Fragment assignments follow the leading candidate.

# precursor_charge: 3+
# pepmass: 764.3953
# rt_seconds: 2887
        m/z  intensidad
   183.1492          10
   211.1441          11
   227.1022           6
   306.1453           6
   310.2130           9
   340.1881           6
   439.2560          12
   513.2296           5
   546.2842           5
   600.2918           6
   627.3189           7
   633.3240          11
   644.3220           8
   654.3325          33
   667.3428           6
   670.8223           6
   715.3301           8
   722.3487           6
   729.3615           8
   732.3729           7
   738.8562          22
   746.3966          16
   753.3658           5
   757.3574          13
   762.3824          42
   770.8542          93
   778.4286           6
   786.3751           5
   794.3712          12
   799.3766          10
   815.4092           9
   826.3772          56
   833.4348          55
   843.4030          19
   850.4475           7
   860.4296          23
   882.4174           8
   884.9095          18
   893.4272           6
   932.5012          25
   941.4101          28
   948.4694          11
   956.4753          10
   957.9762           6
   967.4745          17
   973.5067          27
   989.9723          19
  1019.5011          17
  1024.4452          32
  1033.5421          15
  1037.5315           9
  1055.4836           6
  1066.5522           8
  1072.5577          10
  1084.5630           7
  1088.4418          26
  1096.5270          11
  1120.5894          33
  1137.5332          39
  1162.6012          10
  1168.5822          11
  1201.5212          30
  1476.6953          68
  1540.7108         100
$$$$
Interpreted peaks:
y7: 833.4348
y10: 1120.5894
y8: 932.5012
y6: 746.3966
y9: 1033.5421
y5: 633.3240
y21-NH3++: 1037.5315
b7: 644.3220
y4: 546.2842
Peptide: ISAAETALSAANASTVSLSEELR 90%
Theoretical neutral mass: 2290.1652 Da | Matched intensity: 15% | Protein match: Uncharacterized protein (PPAR00522_LOCUS7321, A0A7S0YDV1) | Protein positions: 438-460 | Neutral mass: 2290.164 Da

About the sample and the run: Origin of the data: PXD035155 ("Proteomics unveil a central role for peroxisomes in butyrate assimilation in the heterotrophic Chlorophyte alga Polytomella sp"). In terms of species, the sample is from Polytomella sp. SAG 198.80. Experimental condition: strain: SAG 198.80; material: cells; medium: HBP medium with butyrate (1 gC/L); time: exponential growth phase. Protein cleavage by trypsin. Instrument of acquisition: Q Exactive HF.